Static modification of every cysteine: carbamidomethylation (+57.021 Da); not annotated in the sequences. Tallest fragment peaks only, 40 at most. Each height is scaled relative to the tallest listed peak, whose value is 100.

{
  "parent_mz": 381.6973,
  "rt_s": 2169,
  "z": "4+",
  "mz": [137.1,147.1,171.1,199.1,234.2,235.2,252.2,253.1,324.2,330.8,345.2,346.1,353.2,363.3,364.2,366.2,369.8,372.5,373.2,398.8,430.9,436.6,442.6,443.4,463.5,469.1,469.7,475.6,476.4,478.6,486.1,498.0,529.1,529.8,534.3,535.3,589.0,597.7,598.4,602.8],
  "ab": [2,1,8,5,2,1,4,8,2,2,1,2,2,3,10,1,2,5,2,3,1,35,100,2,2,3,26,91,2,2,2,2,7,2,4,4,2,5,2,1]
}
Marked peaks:
- a2, 171.1
- b2, 199.1
- y11(3+), 442.6
- y8-H2O(2+) or y12-H2O(3+), 469.7
- y12(3+), 475.6
- y9(2+), 529.1
- y4, 534.3
- y10(2+), 597.7
Plausible peptides:
1. VVMHTNK(+8)GDMTFK(+8), 99%
Modifications: a heavy SILAC label on K7 and a heavy SILAC label on K13
Chemical formula: C53[13C]12H106N14[15N]4O19S2
Calculated mass: 1522.7607 Da
Error: -0.4 ppm
Intensity explained: 68%
Bond coverage: 5 of 12
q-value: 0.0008
Source protein: Putative peptidyl-prolyl cis-trans isomerase (SAV0954, Q99VD4)
Observed mass: 1522.760 Da
Residues whose order the peaks leave open: T5-D9, M10-K13

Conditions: Sample organism: Staphylococcus aureus subsp. aureus str. Newman. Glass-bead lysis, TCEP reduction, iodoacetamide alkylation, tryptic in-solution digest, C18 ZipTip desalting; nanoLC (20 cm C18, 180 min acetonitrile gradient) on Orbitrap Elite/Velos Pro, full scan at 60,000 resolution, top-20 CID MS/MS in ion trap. The proteins had been digested by trypsin. The method of fragmentation was CID. Fragment m/z values are accurate only to about 0.5.